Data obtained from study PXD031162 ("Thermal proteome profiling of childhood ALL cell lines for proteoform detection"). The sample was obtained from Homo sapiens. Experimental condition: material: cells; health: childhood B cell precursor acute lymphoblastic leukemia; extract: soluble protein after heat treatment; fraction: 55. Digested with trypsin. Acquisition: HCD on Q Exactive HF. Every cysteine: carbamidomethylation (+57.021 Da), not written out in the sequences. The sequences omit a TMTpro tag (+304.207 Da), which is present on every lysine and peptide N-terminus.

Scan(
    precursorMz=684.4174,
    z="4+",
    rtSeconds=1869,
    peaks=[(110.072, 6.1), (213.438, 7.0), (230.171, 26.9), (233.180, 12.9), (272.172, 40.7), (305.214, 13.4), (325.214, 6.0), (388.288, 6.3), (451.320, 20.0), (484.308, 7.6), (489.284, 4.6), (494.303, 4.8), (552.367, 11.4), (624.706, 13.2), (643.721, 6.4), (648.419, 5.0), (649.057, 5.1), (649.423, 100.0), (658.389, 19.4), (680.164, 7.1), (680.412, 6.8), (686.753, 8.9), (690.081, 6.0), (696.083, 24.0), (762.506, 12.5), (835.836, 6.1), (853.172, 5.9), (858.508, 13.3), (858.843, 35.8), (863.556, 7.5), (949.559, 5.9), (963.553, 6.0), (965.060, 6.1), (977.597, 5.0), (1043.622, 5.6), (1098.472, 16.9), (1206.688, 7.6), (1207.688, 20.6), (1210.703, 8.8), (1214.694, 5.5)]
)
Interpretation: KTETQEKNTLPTK - 99%
Calculated monoisotopic mass: 2733.6383 Da | Measured neutral mass: 2733.640 Da | Residues the ladder does not order: K1-E3, T4-K7
Interpreted peaks: 649.423 is y3; 696.083 is b10+++; 451.320 is y1; 658.389 is b9+++; 305.214 is intact tag; 624.706 is b8+++; 762.506 is y4; 552.367 is y2; 484.308 is b3++; 863.556 is y5; 680.164 is p-NH3++++; 680.412 is p-NH3++++ 13C; 325.214 is y3++; 1043.622 is b10++; 977.597 is y6